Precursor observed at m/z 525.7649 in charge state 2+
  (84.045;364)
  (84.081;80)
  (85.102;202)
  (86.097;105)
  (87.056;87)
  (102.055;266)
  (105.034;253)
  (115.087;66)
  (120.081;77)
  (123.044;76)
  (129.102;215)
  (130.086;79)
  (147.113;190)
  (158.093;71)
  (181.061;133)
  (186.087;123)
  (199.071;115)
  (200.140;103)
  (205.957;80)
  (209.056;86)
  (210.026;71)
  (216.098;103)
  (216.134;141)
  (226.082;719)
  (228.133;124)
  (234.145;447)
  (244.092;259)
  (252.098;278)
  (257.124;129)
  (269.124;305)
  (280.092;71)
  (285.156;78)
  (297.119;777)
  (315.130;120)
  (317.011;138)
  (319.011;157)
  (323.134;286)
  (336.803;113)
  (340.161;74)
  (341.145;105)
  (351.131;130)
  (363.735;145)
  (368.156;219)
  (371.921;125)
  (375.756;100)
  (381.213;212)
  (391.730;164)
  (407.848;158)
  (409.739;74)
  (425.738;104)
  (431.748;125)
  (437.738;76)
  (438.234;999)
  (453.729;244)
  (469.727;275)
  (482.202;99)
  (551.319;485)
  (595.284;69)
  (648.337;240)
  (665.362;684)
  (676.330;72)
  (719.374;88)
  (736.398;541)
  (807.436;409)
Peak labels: 147.113 = y1 +K, 234.145 = y2 +S, 381.213 = y3 +F, 438.234 = y4 +G, 551.319 = y5 +I, 665.362 = y6 +N, 736.398 = y7 +A, 807.436 = y8 +A, 244.092 = b2 +EN, 315.130 = b3 +A, 129.102 = y1-H2O, 130.086 = y1-NH3, 216.134 = y2-H2O, 648.337 = y6-NH3, 719.374 = y7-NH3, 226.082 = b2-H2O, 297.119 = b3-H2O, 368.156 = b4-H2O, 482.202 = b5-H2O, 595.284 = b6-H2O, 102.055 = a1, 216.098 = a2, 158.093 = internal-NA-CO, 186.087 = internal-NA, 200.140 = internal-NI-CO, 228.133 = internal-NI, 257.124 = internal-NAA, 285.156 = internal-NIG, 84.045 = Imm-E-H2O, 84.081 = Imm-K-NH3, 86.097 = Imm-L/I, 87.056 = Imm-N, 120.081 = Imm-F
Best candidate: ENAANIGFSK
Match probability: 0.99
Mods: none
Precursor error: +1.0 ppm
Bonds covered: 8 of 9
Residues the ladder does not order: E1-N2

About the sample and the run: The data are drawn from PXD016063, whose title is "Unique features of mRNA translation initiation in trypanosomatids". Organisms in this study: Leishmania tarentolae and Trypanosoma cruzi strain CL Brener. The study determines the cryo-EM structure of the 43S pre-initiation complex from Trypanosoma cruzi and compares features with mammals. Mass spectrometry identified the protein composition of purified initiation complexes, including a kinetoplastid-specific DDX60-like helicase. Protein digestion was performed with trypsin. Measured on Q Exactive.